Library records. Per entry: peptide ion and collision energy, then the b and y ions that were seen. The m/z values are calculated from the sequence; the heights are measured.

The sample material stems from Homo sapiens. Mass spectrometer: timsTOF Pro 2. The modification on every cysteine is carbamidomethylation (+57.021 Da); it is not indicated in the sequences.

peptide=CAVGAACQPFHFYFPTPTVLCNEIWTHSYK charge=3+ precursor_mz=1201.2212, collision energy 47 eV
moz 232.075 int 56 assignment b(2)
moz 310.176 int 85 assignment y(2)
moz 331.143 int 52 assignment b(3)
moz 388.165 int 41 assignment b(4)
moz 397.208 int 55 assignment y(3)
moz 459.202 int 83 assignment b(5)
moz 530.239 int 24 assignment b(6)
moz 534.267 int 80 assignment y(4)
moz 600.258 int 57 assignment b(11)²⁺
moz 635.315 int 42 assignment y(5)
moz 669.301 int 69 assignment y(10)²⁺
moz 673.792 int 60 assignment b(12)²⁺
moz 690.270 int 26 assignment b(7)
moz 725.843 int 99 assignment y(11)²⁺
moz 755.324 int 72 assignment b(13)²⁺
moz 775.377 int 67 assignment y(12)²⁺
moz 818.328 int 42 assignment b(8)
moz 821.394 int 74 assignment y(6)
moz 828.858 int 65 assignment b(14)²⁺
moz 874.427 int 100 assignment y(14)²⁺
moz 877.384 int 70 assignment b(15)²⁺
moz 924.951 int 67 assignment y(15)²⁺
moz 927.908 int 48 assignment b(16)²⁺
moz 934.478 int 28 assignment y(7)
moz 973.477 int 66 assignment y(16)²⁺
moz 1047.012 int 60 assignment y(17)²⁺
moz 1062.450 int 56 assignment b(10)
moz 1076.493 int 58 assignment b(19)²⁺
moz 1133.035 int 37 assignment b(20)²⁺
moz 1177.564 int 6 assignment y(9)
moz 1199.508 int 21 assignment b(11)
moz 1202.078 int 22 assignment y(19)²⁺
moz 1213.050 int 38 assignment b(21)²⁺
moz 1270.607 int 25 assignment y(20)²⁺
moz 1334.593 int 53 assignment b(23)²⁺
moz 1337.594 int 42 assignment y(10)
moz 1346.577 int 52 assignment b(12)
moz 1391.135 int 27 assignment b(24)²⁺
moz 1450.678 int 21 assignment y(11)
moz 1509.640 int 33 assignment b(13)
moz 1536.712 int 41 assignment y(24)²⁺
moz 1607.749 int 63 assignment y(26)²⁺
moz 1636.260 int 66 assignment y(27)²⁺

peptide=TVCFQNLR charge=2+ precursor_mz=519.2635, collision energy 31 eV
moz 361.154 int 29 assignment b(3)
moz 402.246 int 30 assignment y(3)
moz 530.305 int 69 assignment y(4)
moz 677.373 int 66 assignment y(5)
moz 837.404 int 100 assignment y(6)
moz 936.472 int 51 assignment y(7)

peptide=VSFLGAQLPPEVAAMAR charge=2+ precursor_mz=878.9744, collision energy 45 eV
moz 447.260 int 41 assignment b(4)
moz 504.282 int 39 assignment b(5)
moz 575.319 int 29 assignment b(6)
moz 703.377 int 74 assignment b(7)
moz 816.461 int 18 assignment b(8)
moz 844.435 int 33 assignment y(8)
moz 941.487 int 100 assignment y(9)
moz 1054.571 int 22 assignment y(10)

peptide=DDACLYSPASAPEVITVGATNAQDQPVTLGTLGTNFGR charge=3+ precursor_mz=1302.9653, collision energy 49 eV
moz 651.321 int 64 assignment y(6)
moz 738.276 int 76 assignment b(6)
moz 825.308 int 56 assignment b(7)
moz 922.474 int 46 assignment y(9)
moz 1059.532 int 100 assignment y(21)²⁺
moz 1136.606 int 58 assignment y(11)
moz 1235.674 int 48 assignment y(12)
moz 1589.715 int 63 assignment b(15)

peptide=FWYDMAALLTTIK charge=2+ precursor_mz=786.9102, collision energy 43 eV
moz 334.155 int 52 assignment b(2)
moz 361.245 int 47 assignment y(3)
moz 462.292 int 48 assignment y(4)
moz 497.218 int 52 assignment b(3)
moz 575.376 int 100 assignment y(5)
moz 612.245 int 73 assignment b(4)
moz 688.460 int 60 assignment y(6)
moz 759.497 int 61 assignment y(7)
moz 814.323 int 51 assignment b(6)
moz 830.535 int 76 assignment y(8)
moz 961.575 int 29 assignment y(9)
moz 998.444 int 32 assignment b(8)
moz 1076.602 int 96 assignment y(10)
moz 1239.665 int 72 assignment y(11)
moz 1425.745 int 22 assignment y(12)